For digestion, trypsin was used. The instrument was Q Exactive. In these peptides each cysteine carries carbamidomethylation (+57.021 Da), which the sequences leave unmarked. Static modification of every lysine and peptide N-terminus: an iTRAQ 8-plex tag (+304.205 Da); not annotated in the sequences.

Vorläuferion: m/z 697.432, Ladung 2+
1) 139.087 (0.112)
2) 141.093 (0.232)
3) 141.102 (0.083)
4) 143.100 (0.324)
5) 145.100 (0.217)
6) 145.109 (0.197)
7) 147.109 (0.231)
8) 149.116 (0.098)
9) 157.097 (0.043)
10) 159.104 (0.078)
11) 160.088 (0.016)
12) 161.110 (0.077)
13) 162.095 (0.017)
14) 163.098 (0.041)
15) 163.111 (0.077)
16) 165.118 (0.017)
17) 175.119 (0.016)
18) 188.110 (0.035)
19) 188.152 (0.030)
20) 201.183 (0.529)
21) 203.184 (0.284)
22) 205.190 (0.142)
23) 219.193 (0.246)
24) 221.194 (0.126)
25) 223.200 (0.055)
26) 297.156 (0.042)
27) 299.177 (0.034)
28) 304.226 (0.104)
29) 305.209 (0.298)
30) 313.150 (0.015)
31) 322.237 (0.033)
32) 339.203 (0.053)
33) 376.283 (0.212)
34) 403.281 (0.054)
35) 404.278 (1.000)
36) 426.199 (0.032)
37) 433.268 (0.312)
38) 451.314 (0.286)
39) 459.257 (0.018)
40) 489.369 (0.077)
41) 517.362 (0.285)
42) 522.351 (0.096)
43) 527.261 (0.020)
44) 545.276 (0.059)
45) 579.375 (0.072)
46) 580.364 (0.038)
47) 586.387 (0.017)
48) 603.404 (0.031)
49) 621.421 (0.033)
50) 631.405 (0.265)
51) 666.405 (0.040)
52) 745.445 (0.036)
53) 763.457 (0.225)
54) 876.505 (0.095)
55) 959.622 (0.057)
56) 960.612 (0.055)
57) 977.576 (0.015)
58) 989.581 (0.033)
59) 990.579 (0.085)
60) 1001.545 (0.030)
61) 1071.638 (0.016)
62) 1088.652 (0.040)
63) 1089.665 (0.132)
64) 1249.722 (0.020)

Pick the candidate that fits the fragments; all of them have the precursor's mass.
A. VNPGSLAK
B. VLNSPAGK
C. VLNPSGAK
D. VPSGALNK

Select C (VLNPSGAK). b and y ions matched in the spectrum: 4 for A, 7 for B, 9 for C and 3 for D.

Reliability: 99%
Peak labels:
404.278 b1
305.209 tag ion
451.314 y1
517.362 b2
631.405 b3
763.457 y5
376.283 a1
522.351 y2
990.579 y7
489.369 a2
579.375 y3
666.405 y4
745.445 y5-H2O
603.404 a3
313.150 internal PSGA